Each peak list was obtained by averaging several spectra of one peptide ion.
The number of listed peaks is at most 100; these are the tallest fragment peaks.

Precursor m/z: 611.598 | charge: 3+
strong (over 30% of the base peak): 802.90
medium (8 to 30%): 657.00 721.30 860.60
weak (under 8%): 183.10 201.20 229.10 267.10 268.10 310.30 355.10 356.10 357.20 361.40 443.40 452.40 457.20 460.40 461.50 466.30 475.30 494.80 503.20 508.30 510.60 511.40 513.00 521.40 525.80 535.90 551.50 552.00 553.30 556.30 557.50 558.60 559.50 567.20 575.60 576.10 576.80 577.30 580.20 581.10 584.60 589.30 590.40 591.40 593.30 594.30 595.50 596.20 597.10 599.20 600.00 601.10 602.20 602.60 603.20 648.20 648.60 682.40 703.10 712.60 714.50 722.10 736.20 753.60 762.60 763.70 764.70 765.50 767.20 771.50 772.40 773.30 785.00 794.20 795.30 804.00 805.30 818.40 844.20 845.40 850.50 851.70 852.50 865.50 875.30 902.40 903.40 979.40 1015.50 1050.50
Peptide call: LDYEC[Carbamidomethyl]HIGYENEYK
Assignment confidence: high, 99%
Other contenders: -
Modified residues: carbamidomethylation on C5
Elemental formula: C81H113N19O28S
Monoisotopic mass: 1831.7723 Da
Backbone bonds with an ion: 9 of 13
Marked peaks: 229.10 [b2]; 310.30 [y2]; 553.30 [y4]; 657.00 [y10²⁺]; 721.30 [y11²⁺]; 802.90 [y12²⁺]; 818.40 [b6]; 845.40 [y6]; 860.60 [y13²⁺]; 902.40 [y7]; 903.40 [y7 iso1]

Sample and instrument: Organism: Rattus norvegicus. The experiment used CID for fragmentation. Fragment masses are of low resolution, good to about 0.5 m/z.